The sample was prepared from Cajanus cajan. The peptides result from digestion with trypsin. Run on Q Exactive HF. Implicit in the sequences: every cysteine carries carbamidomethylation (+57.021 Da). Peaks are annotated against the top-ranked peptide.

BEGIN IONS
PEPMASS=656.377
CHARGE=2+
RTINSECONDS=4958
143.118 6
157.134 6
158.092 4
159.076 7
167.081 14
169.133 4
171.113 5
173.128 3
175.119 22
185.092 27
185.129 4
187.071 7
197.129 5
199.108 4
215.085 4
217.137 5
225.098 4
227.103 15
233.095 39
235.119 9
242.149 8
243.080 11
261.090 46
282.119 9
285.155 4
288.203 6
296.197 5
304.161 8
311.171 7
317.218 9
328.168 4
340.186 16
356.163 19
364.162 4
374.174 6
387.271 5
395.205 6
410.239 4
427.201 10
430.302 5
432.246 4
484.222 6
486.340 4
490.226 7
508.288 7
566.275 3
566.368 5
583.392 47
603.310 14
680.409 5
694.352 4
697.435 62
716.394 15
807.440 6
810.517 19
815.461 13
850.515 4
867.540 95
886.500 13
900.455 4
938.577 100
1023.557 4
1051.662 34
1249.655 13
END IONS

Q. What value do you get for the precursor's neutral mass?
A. That works out to 1310.739 Da: (m/z − 1.00728) × 2.

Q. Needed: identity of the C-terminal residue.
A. That is arginine (R).

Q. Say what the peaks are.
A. y1+ +R 175.119, y2+ +I 288.203, y3+ +V 387.271, y4+ +V 486.340, y5+ +P 583.392, y6+ +N 697.435, y7+ +I 810.517, y8+ +G 867.540, y9+ +A 938.577, y10+ +L 1051.662, b2+ +EM 261.090, b3+ +L 374.174, y1-NH3+ 158.092, y5-NH3+ 566.368, y6-NH3+ 680.409, y8-NH3+ 850.515, b2-H2O+ 243.080, b3-H2O+ 356.163, b4-H2O+ 427.201, b5-H2O+ 484.222, a2+ 233.095, internal GI-CO 143.118, internal LA-CO 157.134, internal PV-CO 169.133, internal GI 171.113, internal LA 185.129, internal PV 197.129, internal LAG 242.149, internal GIN 285.155, internal PVV 296.197, internal NPV 311.171, internal NPVV 410.239

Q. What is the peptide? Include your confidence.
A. EMLAGINPVVIR
ID confidence: 99%
Also possible: nothing close

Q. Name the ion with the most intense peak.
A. m/z 938.577 is assigned as y9+, that is, the last 9 residues (AGINPVVIR), charge 1+.

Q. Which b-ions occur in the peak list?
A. b2 and b3.

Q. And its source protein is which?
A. Lipoxygenase (KK1_007007, A0A151U4T4), residues 371 to 382.